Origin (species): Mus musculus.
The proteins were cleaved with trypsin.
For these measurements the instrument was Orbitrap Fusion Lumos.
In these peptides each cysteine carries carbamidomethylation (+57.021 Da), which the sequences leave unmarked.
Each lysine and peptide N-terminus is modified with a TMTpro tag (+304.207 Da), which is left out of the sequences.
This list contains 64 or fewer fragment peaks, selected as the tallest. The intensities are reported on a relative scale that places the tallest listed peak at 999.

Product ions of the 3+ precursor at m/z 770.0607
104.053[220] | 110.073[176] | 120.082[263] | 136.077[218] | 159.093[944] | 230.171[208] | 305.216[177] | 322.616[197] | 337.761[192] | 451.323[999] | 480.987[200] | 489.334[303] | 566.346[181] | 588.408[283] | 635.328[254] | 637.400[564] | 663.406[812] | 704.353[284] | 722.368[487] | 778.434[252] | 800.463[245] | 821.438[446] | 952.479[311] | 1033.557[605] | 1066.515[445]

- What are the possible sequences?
  NSESVMNWQQYWK (firm)

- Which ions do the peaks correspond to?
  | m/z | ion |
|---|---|
| 104.053 | immonium M |
| 136.077 | immonium Y |
| 159.093 | immonium W |
| 305.216 | intact tag |
| 451.323 | y1 |
| 635.328 | b3 |
| 637.400 | y2 |
| 704.353 | b4-H2O |
| 722.368 | b4 |
| 800.463 | y3 |
| 821.438 | b5 |
| 952.479 | b6 |
| 1066.515 | b7 |

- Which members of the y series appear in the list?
  y1, y2 and y3.

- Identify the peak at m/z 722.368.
  The m/z 722.368 peak is b4, meaning the first 4 residues (NSES), charge 1+.

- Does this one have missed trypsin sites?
  None present.

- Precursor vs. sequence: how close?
  The deviation from the calculated m/z of 770.0607 is 0.0 ppm.